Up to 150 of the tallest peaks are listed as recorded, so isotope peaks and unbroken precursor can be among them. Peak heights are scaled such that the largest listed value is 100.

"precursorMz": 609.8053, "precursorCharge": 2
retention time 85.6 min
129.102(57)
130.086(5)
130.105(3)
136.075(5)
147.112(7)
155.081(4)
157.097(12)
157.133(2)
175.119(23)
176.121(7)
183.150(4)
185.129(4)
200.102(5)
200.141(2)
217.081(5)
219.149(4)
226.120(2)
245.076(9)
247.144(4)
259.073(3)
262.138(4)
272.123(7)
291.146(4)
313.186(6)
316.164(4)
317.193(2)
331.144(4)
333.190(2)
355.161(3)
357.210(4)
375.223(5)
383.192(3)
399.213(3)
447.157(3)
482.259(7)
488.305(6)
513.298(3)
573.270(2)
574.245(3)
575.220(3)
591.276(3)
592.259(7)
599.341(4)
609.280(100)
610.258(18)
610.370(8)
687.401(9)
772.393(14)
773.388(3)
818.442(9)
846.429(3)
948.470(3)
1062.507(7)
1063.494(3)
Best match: GVDEMAQLLDK
Certainty: confident, 99%
Could also be: none
Molecular formula: C51H87N13O19S
Precursor error: -0.1 ppm
Intensity explained: 38%
Bond coverage: 8 of 10
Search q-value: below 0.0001
Protein match: DNA polymerase III subunit gamma/tau (dnaX, Q1LLG8)
Protein positions: 105-115
Protein's organism: Cupriavidus metallidurans
Neutral mass: 1217.596 Da
Order taken from the database: G1-V2, A6-Q7
What each peak is: 147.112 [y1 +K], 262.138 [y2 +D], 375.223 [y3 +L], 488.305 [y4 +L], 687.401 [y6 +AQ], 818.442 [y7 +M], 1062.507 [y9 +DE], 157.097 [b2 +GV], 272.123 [b3 +D], 130.086 [y1-NH3], 357.210 [y3-H2O], 599.341 [y5-NH3], 129.102 [a2], 200.102 [int(AQ)], 217.081 [int(DE-CO)], 245.076 [int(DE)], 313.186 [int(AQL)], 331.144 [int(MAQ)], 130.105 [a2 isotope]

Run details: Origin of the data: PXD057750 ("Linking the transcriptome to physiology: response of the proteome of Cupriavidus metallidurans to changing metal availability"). The sample comes from Cupriavidus metallidurans CH34. Recorded for this sample: medium: Tris-buffered mineral salt medium with sodium gluconate. Peptides were generated by digestion with trypsin. Instrument used: Orbitrap Exploris 480. Fragmentation used: HCD.